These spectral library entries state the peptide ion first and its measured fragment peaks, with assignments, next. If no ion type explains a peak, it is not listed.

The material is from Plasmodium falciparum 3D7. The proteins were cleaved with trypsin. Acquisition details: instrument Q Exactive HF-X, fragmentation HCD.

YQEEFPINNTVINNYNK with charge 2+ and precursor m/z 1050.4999
147.113	10	y1
258.109	11	internal QE
264.135	29	a2
275.103	17	b2-NH3
292.130	60	b2
387.151	9	internal QEE
406.163	12	internal EEF
421.173	22	b3
533.191	8	b4-NH3
538.260	8	y4
550.214	24	b4
652.308	30	y5
669.287	10	a5
697.288	9	b5
765.392	34	y6
864.448	11	y7
1079.544	11	y9
1193.595	19	y10
1386.724	18	y12-NH3
1403.732	100	y12
1550.806	17	y13
How sure: 90%

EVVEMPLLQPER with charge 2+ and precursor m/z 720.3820
201.124	47	a2
229.118	72	b2
310.177	19	b3-H2O
328.187	12	b3
401.216	20	y3
426.750	11	y7^2
439.221	7	b4-H2O
457.229	18	b4
529.275	8	y4
642.356	9	y5
852.497	100	y7
983.532	20	y8
1112.580	25	y9
1211.643	11	y10
How sure: 99%